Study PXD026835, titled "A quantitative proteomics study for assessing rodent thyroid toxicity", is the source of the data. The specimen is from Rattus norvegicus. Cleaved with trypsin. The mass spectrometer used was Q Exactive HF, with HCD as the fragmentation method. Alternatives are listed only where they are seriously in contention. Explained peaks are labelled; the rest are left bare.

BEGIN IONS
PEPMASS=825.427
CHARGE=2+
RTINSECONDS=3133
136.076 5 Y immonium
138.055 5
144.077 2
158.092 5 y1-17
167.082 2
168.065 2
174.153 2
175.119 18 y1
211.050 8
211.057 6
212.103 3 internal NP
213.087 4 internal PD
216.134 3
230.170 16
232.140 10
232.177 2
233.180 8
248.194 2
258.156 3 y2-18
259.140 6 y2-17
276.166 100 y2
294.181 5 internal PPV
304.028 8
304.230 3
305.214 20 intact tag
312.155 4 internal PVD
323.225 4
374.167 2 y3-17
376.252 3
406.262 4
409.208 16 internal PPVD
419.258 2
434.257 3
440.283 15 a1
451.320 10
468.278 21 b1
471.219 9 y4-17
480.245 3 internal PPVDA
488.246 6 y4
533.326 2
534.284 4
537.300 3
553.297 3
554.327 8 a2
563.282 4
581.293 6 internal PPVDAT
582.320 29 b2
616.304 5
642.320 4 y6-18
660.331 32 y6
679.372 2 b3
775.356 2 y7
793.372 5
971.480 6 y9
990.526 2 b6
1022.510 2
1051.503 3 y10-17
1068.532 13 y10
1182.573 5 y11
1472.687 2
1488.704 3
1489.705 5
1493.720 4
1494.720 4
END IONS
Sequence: (+304.21)-YNPPVDATPDTR
Chance of being right: 99%
Mods: a TMTpro tag on the N-terminus | Chemical formula: C66[13C]7H113N17[15N]2O24 | Intensity explained: 70% | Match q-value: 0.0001 | Protein match: DDB1- and CUL4-associated factor 11 (Dcaf11, Q5M9G8) | Observed mass: 1648.839 Da | Order not shown by the fragments: P4-V5, A7-T8, P9-D10